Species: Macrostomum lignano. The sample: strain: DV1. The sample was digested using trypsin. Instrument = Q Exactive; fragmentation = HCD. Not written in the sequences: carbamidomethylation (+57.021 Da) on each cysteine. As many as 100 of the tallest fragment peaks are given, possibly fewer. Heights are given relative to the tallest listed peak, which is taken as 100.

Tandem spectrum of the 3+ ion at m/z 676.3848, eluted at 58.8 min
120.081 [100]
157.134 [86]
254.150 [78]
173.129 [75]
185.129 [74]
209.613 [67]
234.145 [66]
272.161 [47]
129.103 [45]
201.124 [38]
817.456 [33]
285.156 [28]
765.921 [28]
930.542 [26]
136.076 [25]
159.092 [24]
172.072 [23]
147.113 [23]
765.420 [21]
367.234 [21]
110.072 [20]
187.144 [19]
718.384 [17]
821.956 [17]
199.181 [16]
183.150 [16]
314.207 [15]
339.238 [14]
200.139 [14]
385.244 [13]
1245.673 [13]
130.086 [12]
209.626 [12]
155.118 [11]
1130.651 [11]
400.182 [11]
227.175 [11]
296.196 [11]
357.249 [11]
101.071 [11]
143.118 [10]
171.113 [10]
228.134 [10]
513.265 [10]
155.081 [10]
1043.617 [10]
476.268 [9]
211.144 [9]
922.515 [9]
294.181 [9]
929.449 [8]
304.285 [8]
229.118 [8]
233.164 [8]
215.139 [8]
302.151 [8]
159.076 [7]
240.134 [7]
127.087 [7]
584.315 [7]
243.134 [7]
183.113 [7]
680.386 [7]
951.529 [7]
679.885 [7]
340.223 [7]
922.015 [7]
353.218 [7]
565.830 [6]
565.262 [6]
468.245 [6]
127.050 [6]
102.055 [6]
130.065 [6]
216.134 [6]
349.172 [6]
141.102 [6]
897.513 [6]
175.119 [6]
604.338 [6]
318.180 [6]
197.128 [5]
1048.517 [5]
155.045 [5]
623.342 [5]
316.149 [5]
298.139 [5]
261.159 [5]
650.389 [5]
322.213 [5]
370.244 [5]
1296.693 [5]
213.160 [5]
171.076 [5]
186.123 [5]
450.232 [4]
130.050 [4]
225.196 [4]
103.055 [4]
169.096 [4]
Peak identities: {"147.113": "y1", "234.145": "y2", "349.172": "y3", "604.338": "y5", "718.384": "y6", "817.456": "y7", "930.542": "y8", "1043.617": "y9", "1130.651": "y10", "565.830": "y10++", "1245.673": "y11", "623.342": "y11++", "679.885": "y12++", "765.420": "y14++", "821.956": "y15++", "922.015": "y17++", "185.129": "b2", "272.161": "b3", "385.244": "b4", "897.513": "b9", "129.103": "y1-H2O", "130.086": "y1-NH3", "216.134": "y2-H2O", "254.150": "b3-H2O", "367.234": "b4-H2O", "157.134": "a2", "357.249": "a4", "285.156": "LGN internal", "296.196": "SLL-H2O internal", "298.139": "LDS-H2O internal", "314.207": "SLL internal", "316.149": "LDS internal", "400.182": "GNLD internal", "680.386": "y12++ M+1", "765.921": "y14++ M+1", "922.515": "y17++ M+1"}
Candidate: LASLLGNLDSLIVNRVDSK - confident, 99%
Matched intensity: 49%
Backbone bonds with an ion: 15 of 18
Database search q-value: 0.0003
Observed mass: 2026.133 Da